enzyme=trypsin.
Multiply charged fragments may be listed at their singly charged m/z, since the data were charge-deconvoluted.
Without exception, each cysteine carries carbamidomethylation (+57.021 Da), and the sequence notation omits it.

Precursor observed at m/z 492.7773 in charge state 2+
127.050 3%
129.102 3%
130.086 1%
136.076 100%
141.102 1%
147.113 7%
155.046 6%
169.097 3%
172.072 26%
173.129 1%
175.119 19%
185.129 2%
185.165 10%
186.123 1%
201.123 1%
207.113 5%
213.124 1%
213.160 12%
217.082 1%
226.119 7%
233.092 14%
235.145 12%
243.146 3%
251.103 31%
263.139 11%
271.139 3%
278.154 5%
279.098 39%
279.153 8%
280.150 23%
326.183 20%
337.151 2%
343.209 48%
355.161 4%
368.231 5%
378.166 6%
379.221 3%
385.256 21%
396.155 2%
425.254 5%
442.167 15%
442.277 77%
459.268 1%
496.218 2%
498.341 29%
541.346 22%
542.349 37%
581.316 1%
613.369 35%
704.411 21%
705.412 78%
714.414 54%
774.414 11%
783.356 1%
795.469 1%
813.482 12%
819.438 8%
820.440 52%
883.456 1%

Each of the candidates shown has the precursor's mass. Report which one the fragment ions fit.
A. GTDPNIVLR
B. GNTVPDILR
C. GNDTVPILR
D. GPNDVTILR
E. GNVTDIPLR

Candidate E, GNVTDIPLR. Matched fragment ions of the b and y series: 1 for A, 4 for B, 4 for C, 1 for D and 8 for E.

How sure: 0.99
Explained peaks: 175.12 y1 | 385.26 y3 | 498.34 y4 | 613.37 y5 | 714.41 y6 | 813.48 y7 | 172.07 b2 | 271.14 b3 | 368.23 y3-NH3 | 795.47 y7-H2O | 155.05 b2-NH3 | 355.16 b4-NH3 | 243.15 a3